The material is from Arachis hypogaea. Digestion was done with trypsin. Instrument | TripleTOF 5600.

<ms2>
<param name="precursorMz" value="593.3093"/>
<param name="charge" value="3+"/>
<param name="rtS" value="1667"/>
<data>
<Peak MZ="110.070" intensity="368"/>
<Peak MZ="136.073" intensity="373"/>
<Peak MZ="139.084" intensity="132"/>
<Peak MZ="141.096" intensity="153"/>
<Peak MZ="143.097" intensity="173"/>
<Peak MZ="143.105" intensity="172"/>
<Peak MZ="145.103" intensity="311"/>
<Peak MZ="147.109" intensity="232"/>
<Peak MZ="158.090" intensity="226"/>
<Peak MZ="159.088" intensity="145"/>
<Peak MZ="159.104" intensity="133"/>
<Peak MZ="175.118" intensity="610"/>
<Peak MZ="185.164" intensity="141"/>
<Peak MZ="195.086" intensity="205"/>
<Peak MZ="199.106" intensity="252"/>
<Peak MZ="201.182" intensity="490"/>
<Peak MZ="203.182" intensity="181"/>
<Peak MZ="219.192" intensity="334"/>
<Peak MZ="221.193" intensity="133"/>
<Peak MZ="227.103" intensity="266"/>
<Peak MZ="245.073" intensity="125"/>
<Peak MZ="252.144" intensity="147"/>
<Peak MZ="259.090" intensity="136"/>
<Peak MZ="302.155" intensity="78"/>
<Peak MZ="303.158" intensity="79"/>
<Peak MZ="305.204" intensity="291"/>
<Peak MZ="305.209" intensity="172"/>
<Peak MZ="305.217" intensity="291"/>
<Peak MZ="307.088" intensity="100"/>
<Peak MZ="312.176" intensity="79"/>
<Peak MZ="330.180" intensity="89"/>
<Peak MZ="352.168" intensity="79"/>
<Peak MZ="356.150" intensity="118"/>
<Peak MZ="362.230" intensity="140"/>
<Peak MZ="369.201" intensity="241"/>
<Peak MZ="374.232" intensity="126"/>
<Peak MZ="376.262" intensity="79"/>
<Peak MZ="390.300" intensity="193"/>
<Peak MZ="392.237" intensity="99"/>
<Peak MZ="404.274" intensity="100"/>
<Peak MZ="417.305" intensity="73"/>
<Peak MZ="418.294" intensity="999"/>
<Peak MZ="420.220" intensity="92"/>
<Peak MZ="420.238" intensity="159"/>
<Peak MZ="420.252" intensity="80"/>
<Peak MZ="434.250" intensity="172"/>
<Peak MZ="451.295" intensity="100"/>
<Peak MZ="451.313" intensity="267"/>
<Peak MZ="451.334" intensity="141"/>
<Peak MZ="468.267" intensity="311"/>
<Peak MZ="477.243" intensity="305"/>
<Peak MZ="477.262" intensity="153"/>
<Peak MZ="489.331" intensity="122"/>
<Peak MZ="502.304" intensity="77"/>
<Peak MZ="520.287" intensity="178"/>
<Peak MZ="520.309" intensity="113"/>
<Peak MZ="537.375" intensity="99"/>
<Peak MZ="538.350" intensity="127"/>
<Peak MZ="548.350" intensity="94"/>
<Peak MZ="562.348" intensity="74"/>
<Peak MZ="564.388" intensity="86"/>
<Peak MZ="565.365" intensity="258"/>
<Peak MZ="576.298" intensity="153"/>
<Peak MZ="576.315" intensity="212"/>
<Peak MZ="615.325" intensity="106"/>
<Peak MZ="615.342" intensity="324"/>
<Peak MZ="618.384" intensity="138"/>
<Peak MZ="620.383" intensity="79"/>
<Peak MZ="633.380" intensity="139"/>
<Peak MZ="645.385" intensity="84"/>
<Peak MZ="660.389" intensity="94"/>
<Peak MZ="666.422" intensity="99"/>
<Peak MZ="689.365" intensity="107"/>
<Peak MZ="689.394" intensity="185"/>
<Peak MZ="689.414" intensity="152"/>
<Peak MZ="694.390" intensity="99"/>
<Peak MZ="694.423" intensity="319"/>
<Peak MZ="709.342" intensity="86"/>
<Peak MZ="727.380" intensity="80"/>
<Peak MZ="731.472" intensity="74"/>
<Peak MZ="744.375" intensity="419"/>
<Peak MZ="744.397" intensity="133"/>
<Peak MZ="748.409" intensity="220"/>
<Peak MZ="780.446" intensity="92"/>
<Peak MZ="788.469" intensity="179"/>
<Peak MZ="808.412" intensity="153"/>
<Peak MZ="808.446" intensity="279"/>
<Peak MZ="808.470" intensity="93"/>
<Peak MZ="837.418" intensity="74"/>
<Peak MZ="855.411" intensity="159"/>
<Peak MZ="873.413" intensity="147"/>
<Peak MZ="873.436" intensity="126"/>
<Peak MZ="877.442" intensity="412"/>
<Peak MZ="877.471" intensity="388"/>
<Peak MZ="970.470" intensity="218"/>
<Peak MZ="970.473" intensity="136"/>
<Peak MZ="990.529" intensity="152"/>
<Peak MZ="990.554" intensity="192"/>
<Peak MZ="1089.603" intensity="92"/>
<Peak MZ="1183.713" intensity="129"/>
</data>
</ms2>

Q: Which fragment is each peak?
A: 175.118 -> y1, 312.176 -> y2, 369.201 -> y3, 468.267 -> y4, 615.342 -> y5, 744.375 -> y6, 873.413 -> y7, 970.473 -> y8, 418.294 -> b1, 565.365 -> b2, 808.446 -> b4, 158.090 -> y1-17, 352.168 -> y3-17, 855.411 -> y7-18, 390.300 -> a1, 537.375 -> a2, 666.422 -> a3, 110.070 -> imm(H), 305.209 -> whole tag

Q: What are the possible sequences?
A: [iTRAQ8plex]-IFENPEEFVGHR, probability 0.99

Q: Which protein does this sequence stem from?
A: Allene oxide synthase (Ahy_A03g016596, A0A445E3T0), residues 394 to 405.

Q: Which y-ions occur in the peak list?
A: y1, y2, y3, y4, y5, y6, y7 and y8.

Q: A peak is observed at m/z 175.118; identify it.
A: m/z 175.118 corresponds to y1, i.e. the last residue (R), charge 1+.